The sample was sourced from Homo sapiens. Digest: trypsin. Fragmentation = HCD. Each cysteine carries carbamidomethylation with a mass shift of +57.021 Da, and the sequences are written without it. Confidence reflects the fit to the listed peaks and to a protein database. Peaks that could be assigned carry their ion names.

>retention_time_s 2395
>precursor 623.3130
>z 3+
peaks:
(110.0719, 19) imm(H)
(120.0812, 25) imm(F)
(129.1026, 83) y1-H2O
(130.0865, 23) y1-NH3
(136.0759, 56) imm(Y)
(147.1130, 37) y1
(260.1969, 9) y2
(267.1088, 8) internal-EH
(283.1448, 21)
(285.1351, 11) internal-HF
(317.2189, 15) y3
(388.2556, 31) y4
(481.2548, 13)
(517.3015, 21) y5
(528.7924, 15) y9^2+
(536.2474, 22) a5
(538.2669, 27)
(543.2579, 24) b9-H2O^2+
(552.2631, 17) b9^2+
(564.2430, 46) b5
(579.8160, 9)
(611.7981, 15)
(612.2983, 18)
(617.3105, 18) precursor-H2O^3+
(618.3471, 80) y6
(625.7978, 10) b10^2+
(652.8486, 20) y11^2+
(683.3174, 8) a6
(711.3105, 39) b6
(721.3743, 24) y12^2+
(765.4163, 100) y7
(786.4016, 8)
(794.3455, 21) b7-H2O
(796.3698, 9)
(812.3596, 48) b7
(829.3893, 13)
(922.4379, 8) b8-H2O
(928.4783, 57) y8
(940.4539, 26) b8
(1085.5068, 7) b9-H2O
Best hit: (pyro)-QSVEHFTKYFTEAGLK, 99%
Mods: cyclisation to pyroglutamate on the N-terminus | Precursor error: +1.0 ppm | Cleavages seen: 12 of 15 | Protein: eIF5-mimic protein 2 (BZW1, Q7L1Q6) | Taxon: Homo sapiens | Neutral mass: 1866.917 Da